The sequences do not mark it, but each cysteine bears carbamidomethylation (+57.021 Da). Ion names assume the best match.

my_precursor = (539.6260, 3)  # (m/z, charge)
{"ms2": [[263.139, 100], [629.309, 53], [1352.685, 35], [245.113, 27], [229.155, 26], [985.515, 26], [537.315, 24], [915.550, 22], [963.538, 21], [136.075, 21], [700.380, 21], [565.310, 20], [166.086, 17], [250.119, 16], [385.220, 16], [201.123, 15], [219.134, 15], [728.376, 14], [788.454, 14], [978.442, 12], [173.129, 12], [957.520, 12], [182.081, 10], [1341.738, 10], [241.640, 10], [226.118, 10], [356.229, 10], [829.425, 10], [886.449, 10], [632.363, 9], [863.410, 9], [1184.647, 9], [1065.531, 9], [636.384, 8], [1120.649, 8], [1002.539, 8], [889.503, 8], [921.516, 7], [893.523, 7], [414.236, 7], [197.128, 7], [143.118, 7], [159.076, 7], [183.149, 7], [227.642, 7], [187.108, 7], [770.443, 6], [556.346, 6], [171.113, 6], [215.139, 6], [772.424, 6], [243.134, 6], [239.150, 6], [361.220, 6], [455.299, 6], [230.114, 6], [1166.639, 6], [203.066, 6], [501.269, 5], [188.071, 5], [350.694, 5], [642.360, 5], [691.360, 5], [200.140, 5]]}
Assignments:
219.134	y2+
632.363	y6+
788.454	y8+
889.503	y9+
385.220	b3+
241.640	b4++
629.309	b5+
728.376	b6+
829.425	b7+
886.449	b8+
985.515	b9+
1184.647	b11+
642.360	b12++
201.123	y2-H2O+
770.443	y8-H2O+
239.150	b2-NH3+
565.310	b5-CH4SO+
921.516	b9-CH4SO+
1120.649	b11-CH4SO+
1166.639	b11-H2O+
691.360	b13-NH3++
700.380	a6+
957.520	a9+
356.229	int. GVKA
414.236	int. KAVD
Best match: VREPM(ox)VTGVKAVDSL
Probability: 0.99
Mods: oxidation on M5
Precursor error: -2.6 ppm
Matched intensity: 38%
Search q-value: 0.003
Protein's organism: Caenorhabditis elegans
Observed mass: 1615.856 Da
Residues whose order the peaks leave open: V1-E3, K10-A11, S14-L15

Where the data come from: Derived from Caenorhabditis elegans. Sample details: strain: syp-4::ha(ie29); gfp::cosa-1(meIs8); genotype: HA-tagged SYP-4, GFP-tagged COSA-1; material: meiotic nuclei from germline; time: young adult (48 hours after L1); medium: peptone-enriched nematode growth medium with E. coli OP50; treatment: bait: anti-HA antibody (SYP-4::HA); extract: anti-HA immunoprecipitation, in-gel digestion. The digesting enzyme was chymotrypsin.